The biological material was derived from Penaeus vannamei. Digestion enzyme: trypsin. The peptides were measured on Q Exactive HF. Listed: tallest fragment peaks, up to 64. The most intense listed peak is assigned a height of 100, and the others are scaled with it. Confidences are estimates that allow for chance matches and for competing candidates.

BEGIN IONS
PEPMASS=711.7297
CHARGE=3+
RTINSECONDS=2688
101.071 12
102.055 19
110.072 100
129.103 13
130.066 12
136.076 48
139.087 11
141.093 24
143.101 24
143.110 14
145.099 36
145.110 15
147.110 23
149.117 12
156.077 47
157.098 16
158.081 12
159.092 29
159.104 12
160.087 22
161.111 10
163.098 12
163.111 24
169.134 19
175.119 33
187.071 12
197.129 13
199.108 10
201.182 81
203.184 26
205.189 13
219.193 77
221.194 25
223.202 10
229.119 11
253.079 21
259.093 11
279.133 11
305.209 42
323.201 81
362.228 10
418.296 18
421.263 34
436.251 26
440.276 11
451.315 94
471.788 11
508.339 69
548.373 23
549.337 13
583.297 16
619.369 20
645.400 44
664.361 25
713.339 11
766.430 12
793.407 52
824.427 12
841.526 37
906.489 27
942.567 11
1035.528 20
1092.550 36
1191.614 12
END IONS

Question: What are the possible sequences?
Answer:
- (+304.21)-MLDEIEGVTPVHGK(+304.21) | confident

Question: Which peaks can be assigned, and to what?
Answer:
y1 +K(+304.21) 451.315
y2 +G 508.339
y3 +H 645.400
y3(2+) 323.201
y5 +PV 841.526
y5(2+) 421.263
y6 +T 942.567
y6(2+) 471.788
b1 +(+304.21)-M 436.251
b2 +L 549.337
b3 +D 664.361
b4 +E 793.407
b5 +I 906.489
b6 +E 1035.528
b7 +G 1092.550
b8 +V 1191.614
internal GV-28 129.103
internal GV 157.098
internal PV-28 169.134
internal EG 187.071
internal PV 197.129
internal TP 199.108
internal LD 229.119
imm(E) 102.055
imm(H) 110.072